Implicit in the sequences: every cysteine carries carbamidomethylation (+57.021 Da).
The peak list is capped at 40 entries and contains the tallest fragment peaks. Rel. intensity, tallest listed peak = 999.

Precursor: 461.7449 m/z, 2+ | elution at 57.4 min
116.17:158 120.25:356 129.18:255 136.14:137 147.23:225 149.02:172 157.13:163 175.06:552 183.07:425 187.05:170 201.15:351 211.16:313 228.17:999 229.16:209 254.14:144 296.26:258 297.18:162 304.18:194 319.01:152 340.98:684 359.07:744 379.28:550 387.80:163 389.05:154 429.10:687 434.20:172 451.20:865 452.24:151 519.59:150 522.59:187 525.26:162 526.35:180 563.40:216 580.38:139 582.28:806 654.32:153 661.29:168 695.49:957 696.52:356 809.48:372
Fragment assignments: 175.06 y1, 304.18 y2, 451.20 y3, 582.28 y4, 695.49 y5, 809.48 y6, 228.17 b2, 340.98 b3, 157.13 y1-H2O, 434.20 y3-NH3, 211.16 b2-NH3, 120.25 F immonium, 452.24 y3 isotope, 696.52 y5 isotope
Assignment: LNLMFER
Confidence: 99%
Mods: none
Chemical formula: C41H67N11O11S
Calculated mass: 921.4742 Da
Intensity explained: 52%
Bonds covered: 6 of 6
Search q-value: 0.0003
Observed mass: 921.475 Da

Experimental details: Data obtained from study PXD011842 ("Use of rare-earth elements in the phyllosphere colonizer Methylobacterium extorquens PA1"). The biological material was derived from Methylorubrum extorquens PA1. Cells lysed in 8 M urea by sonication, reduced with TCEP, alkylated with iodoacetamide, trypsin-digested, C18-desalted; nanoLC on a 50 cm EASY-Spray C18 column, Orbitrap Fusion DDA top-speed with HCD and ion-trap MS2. The sample was digested using trypsin. Instrument: Orbitrap Fusion (fragmentation by HCD). Low-resolution MS/MS; allow 0.5 m/z on fragment masses.